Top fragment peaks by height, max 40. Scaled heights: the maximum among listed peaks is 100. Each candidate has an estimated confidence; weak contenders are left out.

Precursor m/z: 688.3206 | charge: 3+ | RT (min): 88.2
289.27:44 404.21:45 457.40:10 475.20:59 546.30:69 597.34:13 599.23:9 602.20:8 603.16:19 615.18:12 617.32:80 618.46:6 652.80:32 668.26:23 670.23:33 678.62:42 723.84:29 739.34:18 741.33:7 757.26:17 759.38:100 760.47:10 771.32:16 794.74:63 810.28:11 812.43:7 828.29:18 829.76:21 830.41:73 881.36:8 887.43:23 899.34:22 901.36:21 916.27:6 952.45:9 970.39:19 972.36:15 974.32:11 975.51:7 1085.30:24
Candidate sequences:
#1 GGYGELGGVS[Formyl]DAAAAAAAAADGGR, 0.15
#2 GGYGGLGRGGDSGAAAAAAAADGGR, 0.15
#3 [Formyl]-GGYGELGGVSDAAAAAAAAADGGR, 0.05
Neutral mass: 2061.940 Da
Annotated peaks (top candidate):
289.27 → y3
404.21 → y4
475.20 → y5
546.30 → y6
599.23 → y7-H2O
617.32 → y7
618.46 → y7 M+1
652.80 → b15^2
723.84 → b17^2
741.33 → y9-H2O
759.38 → y9
760.47 → y9 M+1
794.74 → b19^2
812.43 → y10-H2O
830.41 → y10
887.43 → b10-H2O
901.36 → y11
916.27 → b22^2
972.36 → y12

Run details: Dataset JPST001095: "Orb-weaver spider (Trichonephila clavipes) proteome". The sample was prepared from Trichonephila clavipes. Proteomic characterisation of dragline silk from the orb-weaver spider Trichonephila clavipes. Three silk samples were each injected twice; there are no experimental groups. The peptides come from proteins digested with trypsin. Instrument used: LTQ Orbitrap. The fragment scans are low resolution (about ±0.5 m/z).